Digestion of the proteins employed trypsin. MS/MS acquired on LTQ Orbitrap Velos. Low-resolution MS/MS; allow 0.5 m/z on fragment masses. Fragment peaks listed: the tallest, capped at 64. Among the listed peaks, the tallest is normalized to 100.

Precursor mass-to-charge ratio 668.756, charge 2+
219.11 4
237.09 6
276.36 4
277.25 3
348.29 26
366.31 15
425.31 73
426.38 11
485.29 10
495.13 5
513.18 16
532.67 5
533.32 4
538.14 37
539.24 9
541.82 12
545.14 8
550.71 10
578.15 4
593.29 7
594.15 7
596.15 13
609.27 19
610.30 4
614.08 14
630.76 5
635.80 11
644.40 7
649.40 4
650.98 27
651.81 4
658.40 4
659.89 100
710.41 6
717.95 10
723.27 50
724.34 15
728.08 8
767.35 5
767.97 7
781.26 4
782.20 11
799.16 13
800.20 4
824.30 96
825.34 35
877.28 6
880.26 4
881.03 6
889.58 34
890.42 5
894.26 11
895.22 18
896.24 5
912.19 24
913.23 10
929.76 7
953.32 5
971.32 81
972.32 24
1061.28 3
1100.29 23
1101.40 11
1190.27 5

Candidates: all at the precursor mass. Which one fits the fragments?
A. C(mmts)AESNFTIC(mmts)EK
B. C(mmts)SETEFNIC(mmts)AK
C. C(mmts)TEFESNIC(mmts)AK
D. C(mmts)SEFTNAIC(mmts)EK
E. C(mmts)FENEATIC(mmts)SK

C(mmts)SEFTNAIC(mmts)EK, option D. b and y ions that find a matching peak: 9 for A, 8 for B, 2 for C, 19 for D and 3 for E.

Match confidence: confident
Annotated peaks:
* 219.11 = b2-H2O
* 237.09 = b2
* 425.31 = y3
* 426.38 = y3 iso1
* 495.13 = b4-H2O
* 513.18 = b4
* 538.14 = y4
* 539.24 = y4 iso1
* 541.82 = y9-H2O^2
* 550.71 = y9^2
* 596.15 = b5-H2O
* 609.27 = y5
* 610.30 = y5 iso1
* 614.08 = b5
* 659.89 = precursor-H2O^2
* 723.27 = y6
* 724.34 = y6 iso1
* 728.08 = b6
* 781.26 = b7-H2O
* 782.20 = b7-NH3
* 799.16 = b7
* 800.20 = b7 iso1
* 824.30 = y7
* 825.34 = y7 iso1
* 894.26 = b8-H2O
* 895.22 = b8-NH3
* 896.24 = b8-NH3 iso1
* 912.19 = b8
* 913.23 = b8 iso1
* 953.32 = y8-H2O
* 971.32 = y8
* 972.32 = y8 iso1
* 1061.28 = b9
* 1100.29 = y9
* 1101.40 = y9 iso1
* 1190.27 = b10